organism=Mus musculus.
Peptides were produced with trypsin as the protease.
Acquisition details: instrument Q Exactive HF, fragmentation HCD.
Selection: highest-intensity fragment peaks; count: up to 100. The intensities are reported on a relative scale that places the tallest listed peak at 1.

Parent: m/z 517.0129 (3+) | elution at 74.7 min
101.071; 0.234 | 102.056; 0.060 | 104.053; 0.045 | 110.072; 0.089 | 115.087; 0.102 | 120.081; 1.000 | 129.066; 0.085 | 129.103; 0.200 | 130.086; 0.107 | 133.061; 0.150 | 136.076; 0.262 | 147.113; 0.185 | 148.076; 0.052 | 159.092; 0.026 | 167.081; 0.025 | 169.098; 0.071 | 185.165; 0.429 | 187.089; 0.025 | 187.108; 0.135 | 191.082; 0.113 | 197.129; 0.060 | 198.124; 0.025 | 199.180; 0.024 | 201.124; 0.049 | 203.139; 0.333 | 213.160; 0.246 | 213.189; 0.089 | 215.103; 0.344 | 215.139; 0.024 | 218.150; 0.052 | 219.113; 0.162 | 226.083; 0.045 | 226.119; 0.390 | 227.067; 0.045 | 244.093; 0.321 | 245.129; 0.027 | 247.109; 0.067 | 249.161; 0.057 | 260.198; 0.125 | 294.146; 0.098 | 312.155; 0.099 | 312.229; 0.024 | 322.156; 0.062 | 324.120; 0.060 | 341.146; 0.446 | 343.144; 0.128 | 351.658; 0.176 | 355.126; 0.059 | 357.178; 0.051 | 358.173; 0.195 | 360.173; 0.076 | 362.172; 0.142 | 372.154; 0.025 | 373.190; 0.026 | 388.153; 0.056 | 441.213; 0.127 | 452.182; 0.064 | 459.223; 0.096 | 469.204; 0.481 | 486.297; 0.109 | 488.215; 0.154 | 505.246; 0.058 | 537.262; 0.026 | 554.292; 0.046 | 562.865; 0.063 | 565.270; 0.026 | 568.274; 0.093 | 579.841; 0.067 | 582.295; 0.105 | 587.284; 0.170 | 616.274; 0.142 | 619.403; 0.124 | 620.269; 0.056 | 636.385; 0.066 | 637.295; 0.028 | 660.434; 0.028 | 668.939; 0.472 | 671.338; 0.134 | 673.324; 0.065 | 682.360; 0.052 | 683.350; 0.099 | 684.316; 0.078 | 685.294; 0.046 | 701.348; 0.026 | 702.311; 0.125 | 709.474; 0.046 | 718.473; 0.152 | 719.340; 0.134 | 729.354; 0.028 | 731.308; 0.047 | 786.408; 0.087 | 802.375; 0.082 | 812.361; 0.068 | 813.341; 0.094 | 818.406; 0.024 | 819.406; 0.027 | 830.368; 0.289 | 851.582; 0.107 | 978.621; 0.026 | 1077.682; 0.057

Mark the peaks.
m/z 668.94: y11^2
m/z 185.17: a2
m/z 213.16: b2
m/z 101.07: Q immonium
m/z 129.10: y1-H2O
m/z 147.11: y1
m/z 718.47: y12^2
m/z 260.20: y2
m/z 619.40: y10^2
m/z 486.30: y4
m/z 130.09: y1-NH3
m/z 562.87: y9^2
m/z 102.06: E immonium
m/z 312.23: b3

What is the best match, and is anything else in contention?
IVVLLQRLKPEIK [near certain]

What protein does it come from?
Proteasome activator complex subunit 1 (Psme1, P97371), residues 110 to 122.

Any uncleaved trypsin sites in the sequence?
1 missed, following R7.

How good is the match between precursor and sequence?
Calculation gives m/z 517.0115, hence an error of +2.7 ppm.